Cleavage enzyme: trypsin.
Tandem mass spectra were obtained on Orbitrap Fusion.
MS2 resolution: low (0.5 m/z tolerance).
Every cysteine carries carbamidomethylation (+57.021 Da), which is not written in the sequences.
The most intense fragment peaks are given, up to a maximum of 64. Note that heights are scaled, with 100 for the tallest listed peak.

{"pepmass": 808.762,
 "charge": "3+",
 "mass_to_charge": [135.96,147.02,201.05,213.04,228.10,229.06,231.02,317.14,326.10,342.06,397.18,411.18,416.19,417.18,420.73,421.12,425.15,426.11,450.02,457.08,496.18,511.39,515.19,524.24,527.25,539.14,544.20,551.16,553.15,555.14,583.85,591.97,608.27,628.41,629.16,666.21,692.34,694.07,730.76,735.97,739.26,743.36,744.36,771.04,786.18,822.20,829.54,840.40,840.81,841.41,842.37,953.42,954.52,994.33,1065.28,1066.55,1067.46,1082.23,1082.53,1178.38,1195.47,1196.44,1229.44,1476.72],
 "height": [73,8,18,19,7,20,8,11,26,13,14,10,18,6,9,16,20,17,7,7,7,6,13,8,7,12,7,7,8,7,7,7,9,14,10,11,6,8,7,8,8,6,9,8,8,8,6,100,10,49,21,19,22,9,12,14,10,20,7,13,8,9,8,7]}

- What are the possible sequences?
  FDYINNDEALYLLPDIVVGLK
Chance of being right: 99%
Could also be: n/a

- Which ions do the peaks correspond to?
  135.96: imm(Y), 147.02: y1, 317.14: y3, 416.19: y4, 417.18: y4 isotope, 421.12: y8++, 515.19: y5, 539.14: b4, 628.41: y6, 739.26: a6, 743.36: y7, 829.54: y15++, 840.40: y8, 953.42: y9, 994.33: b8-NH3, 1065.28: b9-NH3, 1066.55: y10, 1067.46: y10 isotope, 1082.53: b9, 1178.38: b10-NH3, 1195.47: b10

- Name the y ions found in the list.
  y1, y3, y4, y5, y6, y7, y8, y9, y10 and y15.